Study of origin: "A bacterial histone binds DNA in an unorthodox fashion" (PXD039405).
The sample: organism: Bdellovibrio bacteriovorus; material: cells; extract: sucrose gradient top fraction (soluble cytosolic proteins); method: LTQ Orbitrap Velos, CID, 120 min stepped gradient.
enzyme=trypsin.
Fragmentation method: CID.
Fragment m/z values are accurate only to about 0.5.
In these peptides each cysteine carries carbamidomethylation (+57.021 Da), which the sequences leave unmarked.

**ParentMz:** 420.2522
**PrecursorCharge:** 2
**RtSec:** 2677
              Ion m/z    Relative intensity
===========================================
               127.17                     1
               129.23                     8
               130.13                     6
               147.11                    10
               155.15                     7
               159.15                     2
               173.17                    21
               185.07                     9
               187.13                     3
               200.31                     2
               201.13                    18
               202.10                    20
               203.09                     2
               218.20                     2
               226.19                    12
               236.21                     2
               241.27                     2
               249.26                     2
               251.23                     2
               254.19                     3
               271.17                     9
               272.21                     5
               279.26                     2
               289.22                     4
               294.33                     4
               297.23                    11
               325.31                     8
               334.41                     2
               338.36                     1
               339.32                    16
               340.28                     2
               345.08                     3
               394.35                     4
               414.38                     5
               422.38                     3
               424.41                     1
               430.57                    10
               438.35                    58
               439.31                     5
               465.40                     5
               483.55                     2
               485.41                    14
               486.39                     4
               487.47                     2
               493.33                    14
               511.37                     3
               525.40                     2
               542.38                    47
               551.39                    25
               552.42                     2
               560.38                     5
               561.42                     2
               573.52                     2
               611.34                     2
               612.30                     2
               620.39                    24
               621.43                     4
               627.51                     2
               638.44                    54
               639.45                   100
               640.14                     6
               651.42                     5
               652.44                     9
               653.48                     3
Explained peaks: 147.11: y1+ | 218.20: y2+ | 414.38: y4+ | 485.41: y5+ | 542.38: y6+ | 639.45: y7+ | 201.13: b2+ | 129.23: y1-H2O+ | 297.23: y3-H2O+ | 173.17: a2+ | 486.39: y5+ isotope
Proposed peptides:
- SIPGAVPAK	99%
Modified residues: none; Calculated mass: 838.4913 Da; Bonds covered: 6 of 8; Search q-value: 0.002; From protein: Transglycosylase SLT domain-containing protein (B9G79_05610, A0A1Z3N6Q1); Protein positions: 285-293; Taxon: Bdellovibrio bacteriovorus; Measured neutral mass: 838.490 Da